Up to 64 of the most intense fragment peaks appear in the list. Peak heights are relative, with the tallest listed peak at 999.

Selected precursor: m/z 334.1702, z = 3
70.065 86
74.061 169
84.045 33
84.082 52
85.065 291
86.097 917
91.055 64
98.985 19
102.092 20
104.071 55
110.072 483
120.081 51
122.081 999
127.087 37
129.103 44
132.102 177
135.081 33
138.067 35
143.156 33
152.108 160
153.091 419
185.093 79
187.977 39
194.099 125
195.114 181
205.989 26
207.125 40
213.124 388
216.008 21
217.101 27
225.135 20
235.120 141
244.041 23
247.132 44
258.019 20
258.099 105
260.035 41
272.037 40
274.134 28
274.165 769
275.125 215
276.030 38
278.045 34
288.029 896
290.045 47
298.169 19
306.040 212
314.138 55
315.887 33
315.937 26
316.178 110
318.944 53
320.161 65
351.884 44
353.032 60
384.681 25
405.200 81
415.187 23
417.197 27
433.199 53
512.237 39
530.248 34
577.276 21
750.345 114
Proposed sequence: HHGTPHTTI
ID confidence: confident, 99%
Other candidates: none
Modifications: none
Formula: C43H65N15O13
Theoretical neutral mass: 999.4886 Da
Error: +0.1 ppm
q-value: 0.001
Order not fixed by the main ion series: G3-T4, H6-T7
Marked peaks: {"imm. P": 70.065, "imm. T": 74.061, "imm. L/I": 86.097, "imm. H": 110.072, "y1": 132.102, "b2(2+)": 138.067, "b4(2+)": 217.101, "a2": 247.132, "b2": 275.125, "b3-H2O": 314.138, "b7(2+)": 384.681, "a4": 405.200, "b4-H2O": 415.187, "b4": 433.199, "b5-H2O": 512.237, "b5": 530.248, "b7-H2O": 750.345}

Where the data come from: Material from Homo sapiens was analysed. Sample details: extract: MHC class I immunoprecipitated peptides. These peptides were analyzed without prior protease digestion. The experiment used orbitrap as its mass spectrometer.